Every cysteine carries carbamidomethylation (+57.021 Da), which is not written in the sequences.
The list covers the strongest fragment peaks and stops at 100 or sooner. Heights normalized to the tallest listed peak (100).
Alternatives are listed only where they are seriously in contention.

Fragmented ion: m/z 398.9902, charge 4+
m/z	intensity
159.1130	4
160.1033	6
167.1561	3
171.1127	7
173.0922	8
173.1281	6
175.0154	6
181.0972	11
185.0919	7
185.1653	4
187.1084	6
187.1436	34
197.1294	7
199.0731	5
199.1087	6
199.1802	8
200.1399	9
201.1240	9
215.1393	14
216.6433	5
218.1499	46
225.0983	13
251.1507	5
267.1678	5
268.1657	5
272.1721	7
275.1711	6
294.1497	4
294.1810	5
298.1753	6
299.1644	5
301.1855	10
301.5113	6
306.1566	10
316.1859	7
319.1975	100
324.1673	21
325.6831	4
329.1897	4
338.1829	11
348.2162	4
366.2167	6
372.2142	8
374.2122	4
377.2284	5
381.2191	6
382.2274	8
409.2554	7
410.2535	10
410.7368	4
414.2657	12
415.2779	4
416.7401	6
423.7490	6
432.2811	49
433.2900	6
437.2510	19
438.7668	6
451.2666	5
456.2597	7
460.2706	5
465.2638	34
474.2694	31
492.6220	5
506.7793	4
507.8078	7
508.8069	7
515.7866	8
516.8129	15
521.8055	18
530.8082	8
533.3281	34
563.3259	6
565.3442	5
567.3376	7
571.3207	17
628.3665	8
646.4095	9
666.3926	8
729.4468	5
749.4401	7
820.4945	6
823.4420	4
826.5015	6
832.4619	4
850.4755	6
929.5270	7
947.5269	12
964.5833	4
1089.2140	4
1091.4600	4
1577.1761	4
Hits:
1. VSHLKPSPTLTITAK (confidence 99%)
Mods: none | Formula: C72H125N19O21 | Theoretical neutral mass: 1591.9297 Da | Cleavages seen: 11 of 14 | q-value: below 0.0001 | Protein's organism: Aquifex aeolicus | Observed mass: 1591.932 Da | Residues whose order the peaks leave open: V1-S2, P6-S7, A14-K15
Annotation: 218.1499: y2 | 319.1975: y3 | 160.1033: y3 2+ | 432.2811: y4 | 216.6433: y4 2+ | 533.3281: y5 | 267.1678: y5 2+ | 646.4095: y6 | 187.1084: b2 | 324.1673: b3 | 437.2510: b4 | 565.3442: b5 | 749.4401: b7 | 423.7490: b8 2+ | 947.5269: b9 | 474.2694: b9 2+ | 530.8082: b10 2+ | 200.1399: y2-H2O | 201.1240: y2-NH3 | 301.1855: y3-H2O | 414.2657: y4-H2O | 729.4468: y7-H2O | 826.5015: y8-H2O | 306.1566: b3-H2O | 366.2167: b7-H2O 2+ | 929.5270: b9-H2O | 465.2638: b9-H2O 2+ | 521.8055: b10-H2O 2+ | 159.1130: a2 | 409.2554: a4 | 171.1127: internal PT-CO | 173.0922: internal TA | 181.0972: internal PT-H2O | 185.0919: internal PS | 187.1436: internal TL-CO | 197.1294: internal TL-H2O | 199.1087: internal PT | 215.1393: internal TL | 225.0983: internal SH | 251.1507: internal HL | 298.1753: internal TLT-H2O | 316.1859: internal TLT | 338.1829: internal SHL

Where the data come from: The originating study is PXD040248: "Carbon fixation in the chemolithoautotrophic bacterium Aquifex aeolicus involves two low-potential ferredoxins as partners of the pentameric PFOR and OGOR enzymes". The analysed material came from Aquifex aeolicus. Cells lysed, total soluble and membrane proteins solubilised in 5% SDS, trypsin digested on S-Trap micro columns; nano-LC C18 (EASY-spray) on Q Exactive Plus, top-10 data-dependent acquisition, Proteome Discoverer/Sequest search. Experimental condition: strain: VF5; material: cells; medium: SME mineral medium with H2/CO2 and thiosulfate; time: late exponential phase; extract: soluble fraction. The peptides come from proteins digested with trypsin. Fragment ions were generated by HCD.